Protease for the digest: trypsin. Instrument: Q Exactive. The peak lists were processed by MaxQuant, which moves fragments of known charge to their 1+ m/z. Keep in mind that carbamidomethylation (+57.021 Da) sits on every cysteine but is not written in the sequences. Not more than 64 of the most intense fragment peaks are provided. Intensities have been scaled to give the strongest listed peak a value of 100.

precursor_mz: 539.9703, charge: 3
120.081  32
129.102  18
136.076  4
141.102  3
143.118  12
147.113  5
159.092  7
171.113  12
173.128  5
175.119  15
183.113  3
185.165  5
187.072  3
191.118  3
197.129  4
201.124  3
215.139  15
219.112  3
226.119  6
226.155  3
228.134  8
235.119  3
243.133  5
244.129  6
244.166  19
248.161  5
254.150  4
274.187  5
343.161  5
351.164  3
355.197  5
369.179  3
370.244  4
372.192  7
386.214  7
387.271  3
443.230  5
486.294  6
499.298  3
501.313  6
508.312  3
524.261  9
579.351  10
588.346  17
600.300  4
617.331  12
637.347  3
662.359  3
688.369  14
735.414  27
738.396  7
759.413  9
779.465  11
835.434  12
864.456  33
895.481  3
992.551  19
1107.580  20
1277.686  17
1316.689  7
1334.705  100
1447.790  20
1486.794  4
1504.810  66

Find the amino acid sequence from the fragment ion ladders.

Precursor record: m/z 539.9703 | charge 3+ | neutral mass 1616.889 Da.

y-ion series, C-terminus onward, starting at 19.018 (water plus a proton):
y1 175.119: +156.101 = R
y2 274.187: +99.068 = V
y3 387.271: +113.084 = L/I
y4 501.313: +114.042 = N
y5 588.346: +87.033 = S
y6 735.414: +147.068 = F
y7 864.456: +129.042 = E
y8 992.551: +128.095 = K
y9 1107.580: +115.029 = D
y11 1277.686: +170.106 = a gap that could be A + V, or G + L/I
y12 1334.705: +57.019 = G
y13 1447.790: +113.085 = L/I
y14 1504.810: +57.020 = G
Interval from the last y ion to the full peptide (MH+): 113.09 = L/I

What the steps support is LGLG{170.106}DKEFSNLVR; they leave the rest open. L is written for L/I.

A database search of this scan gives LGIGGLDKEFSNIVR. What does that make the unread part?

170.106: GL, 170.106 by calculation
Calculated mass 1616.889 Da; observed 1616.889 Da.

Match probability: 99%
Marked peaks: 120.081 [immonium F]; 143.118 [a2]; 171.113 [b2]; 175.119 [y1]; 228.134 [internal-NI]; 244.129 [internal-DK]; 274.187 [y2]; 343.161 [internal-GGLD]; 370.244 [y3-NH3]; 387.271 [y3]; 501.313 [y4]; 588.346 [y5]; 735.414 [y6]; 864.456 [y7]; 992.551 [y8]; 1107.580 [y9]; 1277.686 [y11]; 1316.689 [y12-H2O]; 1334.705 [y12]; 1447.790 [y13]; 1486.794 [y14-H2O]; 1504.810 [y14]